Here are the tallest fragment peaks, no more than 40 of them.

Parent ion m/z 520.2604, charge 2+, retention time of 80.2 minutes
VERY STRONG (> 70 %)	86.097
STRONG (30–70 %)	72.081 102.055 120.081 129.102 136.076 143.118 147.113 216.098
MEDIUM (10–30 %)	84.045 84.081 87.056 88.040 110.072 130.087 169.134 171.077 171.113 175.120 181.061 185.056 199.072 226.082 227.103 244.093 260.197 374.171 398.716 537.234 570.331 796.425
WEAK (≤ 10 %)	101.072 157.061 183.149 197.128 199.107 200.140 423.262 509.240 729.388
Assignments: 84.045 is Imm-E-H2O; 84.081 is Imm-K-NH3; 86.097 is Imm-L/I; 87.056 is a1; 102.055 is Imm-E; 120.081 is Imm-F; 129.102 is y1-H2O; 130.087 is y1-NH3; 136.076 is Imm-Y; 147.113 is y1; 199.107 is int EP-CO; 216.098 is a2; 226.082 is b2-H2O; 227.103 is int EP; 244.093 is b2; 260.197 is y2; 374.171 is int PEF; 398.716 is y6++; 423.262 is y3; 537.234 is int PEFY; 570.331 is y4; 796.425 is y6
Hits:
* NEPEFYLK | 99%
Elemental formula: C49H70N10O15
Mass error: +3.9 ppm
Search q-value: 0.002
Residues the ladder does not order: N1-E2, P3-E4

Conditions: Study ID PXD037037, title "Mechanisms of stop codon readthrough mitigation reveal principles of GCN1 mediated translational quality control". Species in the dataset: Caenorhabditis elegans and Homo sapiens. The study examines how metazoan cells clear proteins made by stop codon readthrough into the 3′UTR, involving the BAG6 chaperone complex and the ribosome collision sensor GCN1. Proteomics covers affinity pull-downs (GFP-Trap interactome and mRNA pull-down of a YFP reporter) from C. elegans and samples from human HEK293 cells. The peptides come from proteins digested with trypsin. For these measurements the instrument was Q Exactive HF and fragmentation was done by HCD.